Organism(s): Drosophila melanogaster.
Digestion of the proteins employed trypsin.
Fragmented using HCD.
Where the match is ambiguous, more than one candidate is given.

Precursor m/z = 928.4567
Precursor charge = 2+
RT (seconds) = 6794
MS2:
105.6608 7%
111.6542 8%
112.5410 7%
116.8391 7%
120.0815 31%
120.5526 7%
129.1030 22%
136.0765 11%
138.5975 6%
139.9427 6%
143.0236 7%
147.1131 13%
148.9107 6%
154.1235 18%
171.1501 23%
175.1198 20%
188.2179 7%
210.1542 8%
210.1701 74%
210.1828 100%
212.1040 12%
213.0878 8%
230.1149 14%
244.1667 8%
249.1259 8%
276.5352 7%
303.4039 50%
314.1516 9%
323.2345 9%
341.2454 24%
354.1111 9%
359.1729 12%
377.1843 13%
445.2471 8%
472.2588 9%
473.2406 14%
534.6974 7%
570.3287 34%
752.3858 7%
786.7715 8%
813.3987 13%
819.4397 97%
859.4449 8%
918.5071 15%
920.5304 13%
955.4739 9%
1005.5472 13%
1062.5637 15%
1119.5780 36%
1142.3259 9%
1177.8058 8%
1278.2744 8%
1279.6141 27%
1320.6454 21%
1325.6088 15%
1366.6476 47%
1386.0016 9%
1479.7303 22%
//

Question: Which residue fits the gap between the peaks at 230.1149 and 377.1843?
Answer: The gap is 147.0694, which matches phenylalanine (F), residue mass 147.0684.

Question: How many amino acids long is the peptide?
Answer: Length: 17 residues.

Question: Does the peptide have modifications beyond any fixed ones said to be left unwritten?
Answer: Yes. Present: carbamidomethylation on C6.

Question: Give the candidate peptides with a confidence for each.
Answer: QTFLSC[Carbamidomethyl]GGSVPTAEVFR - 0.99

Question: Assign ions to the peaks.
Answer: {"y7": 819.4397, "y13": 1366.6476, "y11": 1119.5780, "immonium F": 120.0815, "y12": 1279.6141, "y14": 1479.7303, "y1": 175.1198, "y10": 1062.5637, "y8": 918.5071, "b2": 230.1149, "b4-NH3": 473.2406, "y9": 1005.5472, "b3": 377.1843, "b3-H2O": 359.1729, "b2-H2O": 212.1040, "b4-H2O": 472.2588, "b2-NH3": 213.0878}